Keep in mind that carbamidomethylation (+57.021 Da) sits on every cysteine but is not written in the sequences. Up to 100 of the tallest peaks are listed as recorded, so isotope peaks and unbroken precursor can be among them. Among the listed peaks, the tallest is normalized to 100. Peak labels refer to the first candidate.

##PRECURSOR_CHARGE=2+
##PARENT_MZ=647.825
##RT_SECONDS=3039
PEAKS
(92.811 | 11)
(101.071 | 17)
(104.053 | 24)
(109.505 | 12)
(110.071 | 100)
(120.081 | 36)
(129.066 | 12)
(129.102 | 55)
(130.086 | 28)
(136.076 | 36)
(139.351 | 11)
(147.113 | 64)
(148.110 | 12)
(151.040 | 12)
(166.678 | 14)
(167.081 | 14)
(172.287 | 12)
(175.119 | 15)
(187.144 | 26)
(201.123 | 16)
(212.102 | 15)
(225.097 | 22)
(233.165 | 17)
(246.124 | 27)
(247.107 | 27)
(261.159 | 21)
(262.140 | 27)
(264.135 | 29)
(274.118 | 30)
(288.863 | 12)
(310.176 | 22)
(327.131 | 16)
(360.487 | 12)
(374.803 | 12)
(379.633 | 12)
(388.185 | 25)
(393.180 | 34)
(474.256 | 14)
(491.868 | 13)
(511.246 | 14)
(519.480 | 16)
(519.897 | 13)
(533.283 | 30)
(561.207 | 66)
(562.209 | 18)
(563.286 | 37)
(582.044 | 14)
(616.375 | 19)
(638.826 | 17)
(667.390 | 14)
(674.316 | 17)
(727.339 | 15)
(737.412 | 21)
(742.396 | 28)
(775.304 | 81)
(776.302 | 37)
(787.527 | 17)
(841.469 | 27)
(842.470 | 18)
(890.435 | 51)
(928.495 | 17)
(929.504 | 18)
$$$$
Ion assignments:
* 101.07 = a1
* 104.05 = Imm-M
* 129.10 = y1-H2O
* 130.09 = y1-NH3
* 136.08 = Imm-Y
* 147.11 = y1
* 262.14 = y2
* 264.14 = a2
* 274.12 = b2-H2O
* 388.19 = b3-NH3
* 393.18 = y3
* 563.29 = y5
* 638.83 = precursor-H2O^2
* 674.32 = y6-NH3
* 890.44 = y8
Peptide: QYLAQQGIMDK
Chance of being right: 0.99
Mods: none | Monoisotopic mass: 1293.6387 Da | Backbone bonds with an ion: 5 of 10 | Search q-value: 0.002

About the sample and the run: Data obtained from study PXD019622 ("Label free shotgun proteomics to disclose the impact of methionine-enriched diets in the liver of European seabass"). organism=Dicentrarchus labrax. Recorded for this sample: material: liver; time: 85 days of feeding. Cleavage enzyme: trypsin. Data acquired on Q Exactive.